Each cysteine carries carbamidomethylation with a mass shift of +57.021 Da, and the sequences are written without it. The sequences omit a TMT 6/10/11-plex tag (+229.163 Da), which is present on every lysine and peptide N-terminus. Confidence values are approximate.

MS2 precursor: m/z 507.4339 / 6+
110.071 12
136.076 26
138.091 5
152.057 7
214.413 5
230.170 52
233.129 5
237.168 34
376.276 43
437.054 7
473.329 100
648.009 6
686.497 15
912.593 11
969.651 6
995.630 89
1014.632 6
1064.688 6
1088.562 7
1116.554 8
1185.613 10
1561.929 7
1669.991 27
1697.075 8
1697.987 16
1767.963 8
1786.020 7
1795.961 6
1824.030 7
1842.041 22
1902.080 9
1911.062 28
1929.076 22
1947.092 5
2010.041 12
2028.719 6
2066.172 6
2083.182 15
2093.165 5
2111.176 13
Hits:
* VKPET[+79.9663]PPRQSHSGSIS[+79.9663]PYPK: about even, 40%
* VKPETPPRQS[+79.9663]HSGSIS[+79.9663]PYPK: less likely, 10%
* VKPETPPRQSHSGS[+79.9663]IS[+79.9663]PYPK: less likely, 5%
* VKPETPPRQSHS[+79.9663]GSIS[+79.9663]PYPK: less likely, 5%
* none of these: about even, 40%
Precursor neutral mass: 3038.560 Da
Identified fragments, assuming the first: 376.276 is y1, 473.329 is y2, 237.168 is y2++, 686.497 is b2, 912.593 is b4, 1795.961 is b11, 995.630 is b5-H3PO4, 1697.987 is b11-H3PO4, 1842.041 is b13-H3PO4, 1929.076 is b14-H3PO4, 1767.963 is a11, 110.071 is immonium H, 136.076 is immonium Y, 230.170 is whole tag

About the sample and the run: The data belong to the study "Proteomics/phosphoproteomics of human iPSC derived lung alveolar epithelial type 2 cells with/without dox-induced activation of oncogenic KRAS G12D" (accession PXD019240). Material from Homo sapiens was analysed. Conditions of this sample: strain: iPSC line with NKX2-1 GFP and SFTPC tdTomato reporters; material: iPSC-derived alveolar epithelial type 2 cells; genotype: doxycycline-inducible KRAS G12D in AAVS1; extract: phosphopeptide enrichment; tmt mix: doxycycline vs vehicle. Digested with trypsin. The measurements were made on Q Exactive HF-X. Peaks come from MaxQuant's processed lists, in which most multiply charged fragments are given as 1+.